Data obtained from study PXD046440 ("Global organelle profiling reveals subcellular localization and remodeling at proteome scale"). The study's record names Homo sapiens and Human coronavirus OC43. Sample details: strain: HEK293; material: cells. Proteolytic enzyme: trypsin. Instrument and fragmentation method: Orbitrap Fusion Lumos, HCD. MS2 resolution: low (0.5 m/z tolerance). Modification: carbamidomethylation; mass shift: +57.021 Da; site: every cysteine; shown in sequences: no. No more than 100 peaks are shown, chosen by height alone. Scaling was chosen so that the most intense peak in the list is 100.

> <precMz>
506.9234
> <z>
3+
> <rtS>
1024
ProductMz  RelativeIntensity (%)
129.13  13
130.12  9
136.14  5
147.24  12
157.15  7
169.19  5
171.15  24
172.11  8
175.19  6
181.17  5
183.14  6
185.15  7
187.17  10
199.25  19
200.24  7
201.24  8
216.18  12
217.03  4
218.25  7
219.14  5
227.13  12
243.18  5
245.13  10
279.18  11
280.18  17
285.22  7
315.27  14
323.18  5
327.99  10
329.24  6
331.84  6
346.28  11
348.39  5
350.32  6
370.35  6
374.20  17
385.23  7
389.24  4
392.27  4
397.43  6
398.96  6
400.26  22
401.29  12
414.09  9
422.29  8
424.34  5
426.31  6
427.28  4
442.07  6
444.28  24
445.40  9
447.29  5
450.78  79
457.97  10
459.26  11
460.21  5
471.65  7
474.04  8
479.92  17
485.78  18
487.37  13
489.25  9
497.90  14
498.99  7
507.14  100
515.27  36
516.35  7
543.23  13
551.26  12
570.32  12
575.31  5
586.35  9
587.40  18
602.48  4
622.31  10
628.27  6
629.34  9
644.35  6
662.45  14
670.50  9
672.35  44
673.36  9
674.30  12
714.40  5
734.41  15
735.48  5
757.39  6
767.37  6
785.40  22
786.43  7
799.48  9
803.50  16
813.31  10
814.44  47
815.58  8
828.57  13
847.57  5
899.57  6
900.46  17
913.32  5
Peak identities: 147.24 -> y1 +K, 218.25 -> y2 +A, 346.28 -> y3 +Q, 459.26 -> y4 +L, 587.40 -> y5 +Q, 734.41 -> y6 +M(ox), 847.57 -> y7 +L, 424.34 -> y7++, 489.25 -> y8++ +E, 285.22 -> b2 +RQ, 543.23 -> b4 +EE, 672.35 -> b5 +E, 785.40 -> b6 +L, 570.32 -> y5-NH3, 767.37 -> b6-H2O, 515.27 -> a4, 644.35 -> a5, 129.13 -> a1 or y1-H2O, 673.36 -> b5 isotope, 735.48 -> y6 isotope, 786.43 -> b6 isotope
Peptide: RQEEELM(ox)QLQAK
Estimated probability: 99%
PTMs: oxidation on M7
Theoretical neutral mass: 1517.7508 Da
Precursor mass error: -1.6 ppm
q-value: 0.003